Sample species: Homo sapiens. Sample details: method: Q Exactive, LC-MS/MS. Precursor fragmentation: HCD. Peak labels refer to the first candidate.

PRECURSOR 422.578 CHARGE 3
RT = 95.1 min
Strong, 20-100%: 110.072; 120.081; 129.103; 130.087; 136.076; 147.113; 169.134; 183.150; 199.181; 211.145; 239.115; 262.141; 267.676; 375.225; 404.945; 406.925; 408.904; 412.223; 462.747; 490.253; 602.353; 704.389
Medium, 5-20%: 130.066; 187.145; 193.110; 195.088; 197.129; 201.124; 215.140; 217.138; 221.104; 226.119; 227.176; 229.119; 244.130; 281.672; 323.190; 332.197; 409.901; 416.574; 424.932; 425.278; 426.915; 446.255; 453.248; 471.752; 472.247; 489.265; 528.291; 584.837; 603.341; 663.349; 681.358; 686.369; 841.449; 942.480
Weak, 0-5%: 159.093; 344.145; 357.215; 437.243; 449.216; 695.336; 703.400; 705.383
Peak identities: y(1) +K (147.11), y(2) +D (262.14), y(3) +L (375.23), y(4) +N(deam) (490.25), y(5) +L (603.34), y(6) +T (704.39), y(7) +H (841.45), y(8)(2+) +T (471.75), y(9)(2+) +I (528.29), y(10)(2+) +L (584.84), b(2) +PL (211.15), b(4) +IT (425.28), b(5)(2+) +H (281.67), b(6)(2+) +T (332.20), b(8)(2+) +LN(deam) (446.26), y(1)-H2O (129.10), y(1)-NH3 (130.09), y(2)-H2O (244.13), y(3)-H2O (357.22), y(4)-H2O (472.25), y(6)-H2O (686.37), y(7)-H2O(2+) (412.22), y(8)-H2O(2+) (462.75), b(6)-H2O(2+) (323.19), b(8)-H2O(2+) (437.24), a(2) (183.15), precursor-H2O(3+) (416.57), int. IT-CO (187.15), int. IT-H2O (197.13), int. LI-CO (199.18), int. LN(deam)-CO (201.12), int. IT (215.14), int. TH-H2O (221.10), int. LI (227.18), int. LN(deam) (229.12), int. TH (239.12), int. N(deam)LD (344.15), int. ITHT (453.25), immonium H (110.07)
Potential peptides:
* PLITHTLN(deam)LDK - confident
Theoretical neutral mass: 1264.7027 Da
Matched intensity: 71%
Backbone bonds with an ion: 10 of 10
Protein: Alcohol dehydrogenase 6 (ADH6, P28332)
Residues: 345-355
Protein's organism: Homo sapiens
Residues the ladder does not order: none